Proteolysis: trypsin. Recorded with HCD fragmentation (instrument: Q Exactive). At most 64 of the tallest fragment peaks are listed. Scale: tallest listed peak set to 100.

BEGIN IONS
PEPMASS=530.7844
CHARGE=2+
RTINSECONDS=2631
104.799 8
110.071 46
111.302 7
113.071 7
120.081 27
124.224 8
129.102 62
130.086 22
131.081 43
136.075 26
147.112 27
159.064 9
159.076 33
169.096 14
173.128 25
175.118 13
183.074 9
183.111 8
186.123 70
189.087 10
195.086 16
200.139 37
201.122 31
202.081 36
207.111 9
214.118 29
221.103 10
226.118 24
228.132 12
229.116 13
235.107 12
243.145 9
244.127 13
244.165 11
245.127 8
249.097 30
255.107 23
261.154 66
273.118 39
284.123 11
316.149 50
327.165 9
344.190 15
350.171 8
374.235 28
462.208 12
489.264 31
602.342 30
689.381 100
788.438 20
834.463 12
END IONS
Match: ASNVSLDLNK
Assignment confidence: 0.99
Other contenders: none found
Modified residues: none | Monoisotopic mass: 1059.5560 Da | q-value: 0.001 | Observed mass: 1059.554 Da | Order not shown by the fragments: A1-S2
Ions assigned: 129.102 -> y1-H2O, 130.086 -> y1-NH3, 131.081 -> a2, 147.112 -> y1, 159.076 -> b2, 243.145 -> y2-H2O, 244.127 -> y2-NH3, 245.127 -> a3, 255.107 -> b3-H2O, 261.154 -> y2, 273.118 -> b3, 316.149 -> SLD internal, 374.235 -> y3, 489.264 -> y4, 602.342 -> y5, 689.381 -> y6, 788.438 -> y7